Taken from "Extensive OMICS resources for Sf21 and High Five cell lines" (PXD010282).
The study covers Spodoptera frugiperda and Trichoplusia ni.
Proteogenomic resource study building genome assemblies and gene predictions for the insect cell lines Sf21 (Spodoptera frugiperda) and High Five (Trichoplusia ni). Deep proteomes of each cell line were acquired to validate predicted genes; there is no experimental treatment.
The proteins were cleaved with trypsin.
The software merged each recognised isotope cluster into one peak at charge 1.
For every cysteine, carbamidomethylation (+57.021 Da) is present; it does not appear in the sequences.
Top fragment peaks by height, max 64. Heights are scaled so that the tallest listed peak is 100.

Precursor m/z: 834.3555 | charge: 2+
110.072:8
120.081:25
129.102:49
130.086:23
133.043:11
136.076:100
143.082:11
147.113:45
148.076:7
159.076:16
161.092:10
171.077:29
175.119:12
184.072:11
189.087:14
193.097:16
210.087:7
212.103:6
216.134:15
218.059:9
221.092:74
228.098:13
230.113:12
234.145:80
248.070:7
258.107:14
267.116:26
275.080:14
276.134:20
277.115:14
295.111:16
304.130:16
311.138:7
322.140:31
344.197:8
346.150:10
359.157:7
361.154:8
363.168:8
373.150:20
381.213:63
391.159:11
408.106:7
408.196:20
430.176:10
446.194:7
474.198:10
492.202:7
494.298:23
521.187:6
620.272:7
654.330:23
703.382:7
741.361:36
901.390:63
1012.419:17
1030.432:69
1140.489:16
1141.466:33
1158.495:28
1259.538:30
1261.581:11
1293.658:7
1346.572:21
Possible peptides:
1. YGTSTQECSCLFSK, high, 99%
Elemental formula: C69H106N18O26S2; Error: -0.2 ppm; Intensity explained: 77%; Cleavages seen: 12 of 13; Measured neutral mass: 1666.696 Da
Peaks accounted for: imm F 120.081, y1-H2O 129.102, y1-NH3 130.086, imm C(cam) 133.043, imm Y 136.076, y1 147.113, int GT 159.076, int TS-CO 161.092, int TS-H2O 171.077, int TS 189.087, a2 193.097, int TQ-H2O 212.103, y2-H2O 216.134, b2 221.092, int TQ 230.113, y2 234.145, int CS 248.070, int QE 258.107, b3-H2O 304.130, b3 322.140, int TQE 359.157, int SCL 361.154, y3 381.213, b4-H2O 391.159, y4 494.298, int CSCL 521.187, b6-H2O 620.272, y5 654.330, y6 741.361, y7 901.390, y8-H2O 1012.419, y8 1030.432, y9-H2O 1140.489, y9-NH3 1141.466, y9 1158.495, y10 1259.538, y11 1346.572